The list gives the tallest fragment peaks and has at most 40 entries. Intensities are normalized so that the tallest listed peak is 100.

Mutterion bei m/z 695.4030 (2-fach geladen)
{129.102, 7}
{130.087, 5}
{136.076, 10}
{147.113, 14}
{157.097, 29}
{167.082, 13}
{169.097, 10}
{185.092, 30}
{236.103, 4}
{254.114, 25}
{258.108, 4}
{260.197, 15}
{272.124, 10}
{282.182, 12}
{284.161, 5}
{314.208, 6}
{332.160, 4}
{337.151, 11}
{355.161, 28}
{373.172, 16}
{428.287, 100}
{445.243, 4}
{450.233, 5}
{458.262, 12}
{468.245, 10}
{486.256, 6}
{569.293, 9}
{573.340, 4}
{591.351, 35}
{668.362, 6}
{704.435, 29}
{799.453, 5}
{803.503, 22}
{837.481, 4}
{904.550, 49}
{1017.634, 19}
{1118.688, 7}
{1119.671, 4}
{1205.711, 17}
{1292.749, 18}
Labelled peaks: y1-18 129.102, y1-17 130.087, imm Y 136.076, y1 147.113, a2 157.097, b2-18 167.082, internal-PA 169.097, b2 185.092, b3-18 254.114, y2 260.197, b3 272.124, internal-PAL 282.182, y3-17 314.208, internal-YPA 332.160, b4-18 355.161, b4 373.172, y4 428.287, internal-LYPA 445.243, a5 458.262, b5-18 468.245, b5 486.256, b6-18 569.293, y5 591.351, b7-18 668.362, y6 704.435, b8 799.453, y7 803.503, y8 904.550, y9 1017.634, y10 1118.688, y11 1205.711, y12 1292.749
Shortlist: {"PSSTLTVLYPALK": "99%"}
Elemental formula: C65H108N14O19
Calculated monoisotopic mass: 1388.7915 Da
Error: -0.1 ppm
Matched intensity: 93%
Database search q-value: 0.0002
Precursor neutral mass: 1388.791 Da
Order not fixed by the main ion series: P10-A11

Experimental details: Sampled organism(s): Verticillium dahliae JR2. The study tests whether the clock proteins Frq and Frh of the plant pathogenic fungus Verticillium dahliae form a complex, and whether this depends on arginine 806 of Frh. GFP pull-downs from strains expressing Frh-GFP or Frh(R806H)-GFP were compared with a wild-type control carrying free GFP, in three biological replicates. The sample: strain: JR2; material: mycelium; medium: simulated xylem medium; time: 2 days; extract: GFP pull-down eluate. Proteins were subjected to digestion with trypsin. The spectra were recorded on Q Exactive HF. Peaks come from MaxQuant's processed lists, in which most multiply charged fragments are given as 1+.